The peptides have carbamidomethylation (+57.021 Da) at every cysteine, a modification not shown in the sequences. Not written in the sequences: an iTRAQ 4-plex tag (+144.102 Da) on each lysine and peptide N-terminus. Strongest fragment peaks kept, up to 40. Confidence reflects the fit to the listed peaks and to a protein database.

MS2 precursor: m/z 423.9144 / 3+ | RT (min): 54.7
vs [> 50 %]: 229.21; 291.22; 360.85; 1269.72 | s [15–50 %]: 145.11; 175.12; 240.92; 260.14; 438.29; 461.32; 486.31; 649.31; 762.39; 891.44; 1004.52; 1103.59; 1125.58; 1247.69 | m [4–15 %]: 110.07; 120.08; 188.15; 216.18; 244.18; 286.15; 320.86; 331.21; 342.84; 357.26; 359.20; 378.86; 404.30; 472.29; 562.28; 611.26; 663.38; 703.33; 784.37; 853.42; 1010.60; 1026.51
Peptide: DVLLSDGIK + a sodium ion in place of a proton (+21.982 Da) (site open) (90%)
Source protein: Bifunctional (P)ppGpp synthetase II and guanosine-3',5'-bis pyrophosphate 3'-pyrophosphohydrolase (spoT, A0AAQ1E6N3) | Protein's organism: Neisseria gonorrhoeae
Marked peaks:
145.11 whole tag
260.14 b1
291.22 y1
331.21 a2
359.20 b2
404.30 y2
461.32 y3
472.29 b3
1010.60 y8
1269.72 precursor

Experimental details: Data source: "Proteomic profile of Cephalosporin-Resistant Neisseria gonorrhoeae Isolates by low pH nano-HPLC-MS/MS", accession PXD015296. This sample is of Neisseria gonorrhoeae origin. Sample details: material: cells; medium: GC agar; time: 20 h growth; extract: whole-cell lysate, tryptic peptides; itraq channels: reference strain ATCC 49226 (114) and three cephalosporin-resistant clinical isolates (115, 116, 117). The enzyme used for digestion was trypsin. Analysis was carried out on Q Exactive.